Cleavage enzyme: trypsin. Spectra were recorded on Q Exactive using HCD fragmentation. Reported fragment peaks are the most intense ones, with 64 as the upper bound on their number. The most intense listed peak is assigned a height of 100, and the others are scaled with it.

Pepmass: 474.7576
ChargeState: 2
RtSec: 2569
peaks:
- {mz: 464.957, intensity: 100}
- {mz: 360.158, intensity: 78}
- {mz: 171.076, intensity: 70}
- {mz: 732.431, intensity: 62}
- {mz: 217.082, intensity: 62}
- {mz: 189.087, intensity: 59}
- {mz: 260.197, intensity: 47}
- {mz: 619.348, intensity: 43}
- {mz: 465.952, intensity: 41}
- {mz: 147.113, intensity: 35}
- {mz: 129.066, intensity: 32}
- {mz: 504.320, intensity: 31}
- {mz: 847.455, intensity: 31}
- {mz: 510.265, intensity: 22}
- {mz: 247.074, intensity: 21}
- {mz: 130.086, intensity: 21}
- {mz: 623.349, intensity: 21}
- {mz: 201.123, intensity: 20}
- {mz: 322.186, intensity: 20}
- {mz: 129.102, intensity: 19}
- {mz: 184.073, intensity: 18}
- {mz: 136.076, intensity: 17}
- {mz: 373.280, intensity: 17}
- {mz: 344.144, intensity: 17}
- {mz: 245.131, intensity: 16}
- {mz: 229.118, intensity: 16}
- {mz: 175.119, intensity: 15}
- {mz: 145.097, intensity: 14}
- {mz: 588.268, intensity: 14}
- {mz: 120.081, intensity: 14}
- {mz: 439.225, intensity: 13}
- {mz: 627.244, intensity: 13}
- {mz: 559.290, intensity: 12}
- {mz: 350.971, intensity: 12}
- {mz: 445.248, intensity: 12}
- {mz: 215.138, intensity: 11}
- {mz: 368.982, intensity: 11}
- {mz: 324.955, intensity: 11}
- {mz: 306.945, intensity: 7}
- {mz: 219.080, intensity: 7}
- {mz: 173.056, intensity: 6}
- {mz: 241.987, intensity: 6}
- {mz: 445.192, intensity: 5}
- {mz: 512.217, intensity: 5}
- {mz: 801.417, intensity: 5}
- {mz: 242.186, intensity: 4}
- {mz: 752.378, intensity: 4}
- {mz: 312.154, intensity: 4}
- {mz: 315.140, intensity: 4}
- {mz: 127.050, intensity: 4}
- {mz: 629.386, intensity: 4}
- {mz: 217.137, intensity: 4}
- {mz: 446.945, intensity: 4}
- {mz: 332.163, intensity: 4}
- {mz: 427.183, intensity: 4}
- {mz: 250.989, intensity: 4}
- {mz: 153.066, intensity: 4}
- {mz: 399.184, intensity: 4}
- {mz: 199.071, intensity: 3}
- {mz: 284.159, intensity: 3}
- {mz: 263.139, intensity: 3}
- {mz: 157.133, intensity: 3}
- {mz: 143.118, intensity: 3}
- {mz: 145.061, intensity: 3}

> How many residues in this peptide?
Number of residues: 8.

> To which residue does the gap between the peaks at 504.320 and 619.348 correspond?
The step is 115.028; aspartate (D) has residue mass 115.027 and matches it.

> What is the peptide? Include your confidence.
#1 TDLDMLIK	99%

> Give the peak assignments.
- 129.102: y1-H2O
- 130.086: y1-NH3
- 147.113: y1
- 189.087: a2
- 199.071: b2-H2O
- 217.082: b2
- 242.186: y2-H2O
- 260.197: y2
- 312.154: b3-H2O
- 344.144: internal DLD
- 360.158: internal LDM
- 373.280: y3
- 427.183: b4-H2O
- 445.192: b4
- 504.320: y4
- 619.348: y5
- 732.431: y6
- 847.455: y7